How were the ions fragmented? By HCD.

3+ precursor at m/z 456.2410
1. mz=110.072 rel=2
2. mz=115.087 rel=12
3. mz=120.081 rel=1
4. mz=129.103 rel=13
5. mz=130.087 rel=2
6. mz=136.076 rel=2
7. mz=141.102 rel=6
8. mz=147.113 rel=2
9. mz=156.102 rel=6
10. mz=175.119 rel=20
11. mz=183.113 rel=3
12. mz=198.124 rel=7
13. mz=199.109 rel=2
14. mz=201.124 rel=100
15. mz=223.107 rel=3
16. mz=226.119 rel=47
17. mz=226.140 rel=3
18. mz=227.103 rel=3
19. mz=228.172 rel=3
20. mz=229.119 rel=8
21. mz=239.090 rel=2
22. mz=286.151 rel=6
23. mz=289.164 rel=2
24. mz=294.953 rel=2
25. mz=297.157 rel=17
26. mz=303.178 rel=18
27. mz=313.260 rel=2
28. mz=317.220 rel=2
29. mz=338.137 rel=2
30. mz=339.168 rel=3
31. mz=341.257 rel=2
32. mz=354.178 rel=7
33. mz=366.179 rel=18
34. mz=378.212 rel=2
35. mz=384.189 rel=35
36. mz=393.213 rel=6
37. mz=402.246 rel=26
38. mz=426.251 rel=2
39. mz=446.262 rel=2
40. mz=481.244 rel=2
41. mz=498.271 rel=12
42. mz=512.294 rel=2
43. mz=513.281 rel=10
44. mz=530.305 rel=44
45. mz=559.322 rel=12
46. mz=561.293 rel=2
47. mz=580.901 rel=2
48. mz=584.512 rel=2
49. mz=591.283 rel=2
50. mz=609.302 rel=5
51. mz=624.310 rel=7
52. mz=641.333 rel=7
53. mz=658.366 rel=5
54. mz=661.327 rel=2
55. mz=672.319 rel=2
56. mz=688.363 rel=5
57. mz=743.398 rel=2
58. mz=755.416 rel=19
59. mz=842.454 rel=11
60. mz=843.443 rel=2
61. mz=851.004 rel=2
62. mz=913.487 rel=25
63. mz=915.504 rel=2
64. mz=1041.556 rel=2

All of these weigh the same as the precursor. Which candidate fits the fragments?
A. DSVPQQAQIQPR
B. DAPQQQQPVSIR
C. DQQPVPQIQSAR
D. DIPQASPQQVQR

Option: D; peptide: DIPQASPQQVQR.

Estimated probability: 0.99
Fragment assignments:
y1	175.119
y2	303.178
y3	402.246
y4	530.305
y5	658.366
y6	755.416
y6²⁺	378.212
y7	842.454
y8	913.487
b2	229.119
y2-NH3	286.151
y4-H2O	512.294
y4-NH3	513.281
y5-NH3	641.333
y10-NH3²⁺	561.293
a2	201.124
internal PQ-CO	198.124
internal PQ	226.119
internal PQA	297.157
internal PQQ	354.178
internal PQAS	384.189
internal PQASP	481.244
internal PQASPQ	609.302